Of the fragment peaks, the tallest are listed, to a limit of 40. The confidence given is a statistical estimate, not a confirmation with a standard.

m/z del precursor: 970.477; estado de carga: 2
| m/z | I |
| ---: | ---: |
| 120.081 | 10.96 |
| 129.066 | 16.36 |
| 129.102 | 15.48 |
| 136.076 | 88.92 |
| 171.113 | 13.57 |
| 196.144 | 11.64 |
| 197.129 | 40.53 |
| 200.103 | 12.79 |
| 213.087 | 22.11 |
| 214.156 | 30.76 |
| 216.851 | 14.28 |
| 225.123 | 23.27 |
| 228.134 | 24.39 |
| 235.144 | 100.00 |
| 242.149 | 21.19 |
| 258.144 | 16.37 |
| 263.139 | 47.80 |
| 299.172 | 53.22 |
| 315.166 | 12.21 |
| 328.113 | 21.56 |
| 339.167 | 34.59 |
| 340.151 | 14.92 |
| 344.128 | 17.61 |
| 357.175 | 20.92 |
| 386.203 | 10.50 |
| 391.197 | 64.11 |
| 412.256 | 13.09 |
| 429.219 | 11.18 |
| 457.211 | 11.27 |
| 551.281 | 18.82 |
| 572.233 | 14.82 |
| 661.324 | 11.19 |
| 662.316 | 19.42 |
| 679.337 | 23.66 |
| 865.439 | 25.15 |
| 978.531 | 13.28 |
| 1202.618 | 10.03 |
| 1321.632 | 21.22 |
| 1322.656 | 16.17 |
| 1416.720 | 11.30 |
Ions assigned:
- y4, 551.281
- y5 +Q, 679.337
- y7 +SV, 865.439
- y8 +L, 978.531
- y11 +PDM, 1321.632
- y11(2+), 661.324
- b2 +YV, 263.139
- b3 +Q, 391.197
- y1-18, 129.102
- y2-17, 258.144
- y3-18, 386.203
- y5-17, 662.316
- a2, 235.144
- DP internal, 213.087
- QI-28 internal, 214.156
- VQ internal, 228.134
- QI internal, 242.149
- SVQ internal, 315.166
- DPD internal, 328.113
- PDM internal, 344.128
- QID internal, 357.175
- PDML internal, 457.211
- imm. F, 120.081
- imm. Y, 136.076
Leading candidate: YVQIDPDMLSVQFEQK (high)
Mods: none; Formula: C87H134N20O28S; Bond coverage: 7 of 15; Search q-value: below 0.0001; Species: Proteus mirabilis; Neutral mass: 1938.939 Da; Order not shown by the fragments: Y1-V2, I4-D5, P6-M8, S10-V11, F13-K16

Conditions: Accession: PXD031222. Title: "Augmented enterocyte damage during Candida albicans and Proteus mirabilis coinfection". Species listed for the study: Candida albicans and Proteus mirabilis HI4320. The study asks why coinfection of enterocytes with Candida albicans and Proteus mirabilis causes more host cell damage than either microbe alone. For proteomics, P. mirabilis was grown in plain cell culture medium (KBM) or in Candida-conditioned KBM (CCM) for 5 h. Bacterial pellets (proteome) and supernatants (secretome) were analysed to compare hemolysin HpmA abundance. Sample conditions: strain: HI4320; medium: KBM cell culture medium; treatment: none (unconditioned medium); time: 5 h. The peptides come from proteins digested with trypsin. Mass spectrometer: Q Exactive HF.